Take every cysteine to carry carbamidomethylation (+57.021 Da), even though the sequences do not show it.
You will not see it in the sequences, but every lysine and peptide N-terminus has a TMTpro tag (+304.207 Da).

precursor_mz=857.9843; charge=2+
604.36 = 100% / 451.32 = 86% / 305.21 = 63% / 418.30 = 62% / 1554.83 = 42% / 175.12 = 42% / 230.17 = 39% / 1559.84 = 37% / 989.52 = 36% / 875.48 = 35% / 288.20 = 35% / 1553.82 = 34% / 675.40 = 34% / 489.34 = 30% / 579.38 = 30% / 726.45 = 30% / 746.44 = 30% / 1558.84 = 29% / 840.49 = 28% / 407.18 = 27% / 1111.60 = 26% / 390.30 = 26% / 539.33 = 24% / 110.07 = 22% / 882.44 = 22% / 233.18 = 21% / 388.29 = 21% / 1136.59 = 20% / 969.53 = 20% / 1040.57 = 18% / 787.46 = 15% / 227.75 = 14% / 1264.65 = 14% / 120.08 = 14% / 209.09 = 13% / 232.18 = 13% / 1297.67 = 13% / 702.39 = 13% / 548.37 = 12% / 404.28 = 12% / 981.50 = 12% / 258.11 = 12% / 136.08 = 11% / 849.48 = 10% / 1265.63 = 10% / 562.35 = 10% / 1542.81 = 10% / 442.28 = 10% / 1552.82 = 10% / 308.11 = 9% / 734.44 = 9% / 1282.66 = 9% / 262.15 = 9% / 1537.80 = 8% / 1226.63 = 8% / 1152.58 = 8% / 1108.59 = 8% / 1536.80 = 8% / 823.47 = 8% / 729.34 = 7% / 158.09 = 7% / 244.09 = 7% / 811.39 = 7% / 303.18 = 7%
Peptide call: LADAAENFQK
Posterior probability: 0.99
Formula: C64[13C]14H125N15[15N]4O23 | Calculated mass: 1713.9547 Da | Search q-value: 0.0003 | Neutral mass: 1713.954 Da | Order not fixed by the main ion series: none
Annotated peaks: 120.08 F immonium; 244.09 int(EN); 258.11 int(ADA); 305.21 whole tag; 390.30 a1; 418.30 b1; 451.32 y1; 489.34 b2; 562.35 y2-NH3; 579.38 y2; 604.36 b3; 675.40 b4; 726.45 y3; 746.44 b5; 823.47 y4-NH3; 840.49 y4; 849.48 parent-NH3++; 875.48 b6; 969.53 y5; 989.52 b7; 1040.57 y6; 1111.60 y7; 1136.59 b8; 1226.63 y8; 1264.65 b9; 1297.67 y9

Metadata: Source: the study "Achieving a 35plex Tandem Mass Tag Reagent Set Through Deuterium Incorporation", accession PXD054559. Derived from Homo sapiens. Recorded for this sample: material: cells. Protease used: trypsin. The fragments were produced by HCD.